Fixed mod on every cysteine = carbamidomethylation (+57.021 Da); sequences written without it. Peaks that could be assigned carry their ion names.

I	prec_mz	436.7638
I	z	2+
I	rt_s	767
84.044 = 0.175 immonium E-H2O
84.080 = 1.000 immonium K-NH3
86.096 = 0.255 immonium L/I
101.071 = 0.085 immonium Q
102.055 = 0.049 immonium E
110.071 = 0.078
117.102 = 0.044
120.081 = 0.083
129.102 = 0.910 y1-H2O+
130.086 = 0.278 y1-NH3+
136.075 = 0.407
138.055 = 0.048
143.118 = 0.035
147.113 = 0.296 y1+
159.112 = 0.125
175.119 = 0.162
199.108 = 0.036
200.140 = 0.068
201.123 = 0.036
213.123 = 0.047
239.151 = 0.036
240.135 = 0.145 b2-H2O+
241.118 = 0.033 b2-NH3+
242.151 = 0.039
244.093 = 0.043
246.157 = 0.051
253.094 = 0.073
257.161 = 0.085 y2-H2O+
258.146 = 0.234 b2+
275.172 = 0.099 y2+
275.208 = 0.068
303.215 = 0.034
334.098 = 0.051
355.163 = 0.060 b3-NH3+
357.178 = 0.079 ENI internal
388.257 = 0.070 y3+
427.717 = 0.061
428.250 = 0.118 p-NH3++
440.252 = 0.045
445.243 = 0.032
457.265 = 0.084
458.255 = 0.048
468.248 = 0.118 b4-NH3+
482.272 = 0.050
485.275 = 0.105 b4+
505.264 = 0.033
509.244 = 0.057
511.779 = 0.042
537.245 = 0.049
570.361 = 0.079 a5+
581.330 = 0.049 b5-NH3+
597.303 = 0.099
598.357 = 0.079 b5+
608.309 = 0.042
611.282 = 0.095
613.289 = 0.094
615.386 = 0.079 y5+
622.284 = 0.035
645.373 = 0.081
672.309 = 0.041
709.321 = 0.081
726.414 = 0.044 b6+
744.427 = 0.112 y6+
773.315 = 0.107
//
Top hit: KENIIQK 99%
Mass error: +0.4 ppm; Matched intensity: 63%; Bonds covered: 5 of 6; Taxon: Pisum sativum; Order not fixed by the main ion series: N3-I4

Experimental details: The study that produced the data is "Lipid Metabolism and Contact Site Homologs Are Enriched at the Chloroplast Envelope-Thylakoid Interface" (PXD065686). Origin (species): Lathyrus oleraceus. The digest was prepared with trypsin. Note that the instrument was Orbitrap Eclipse.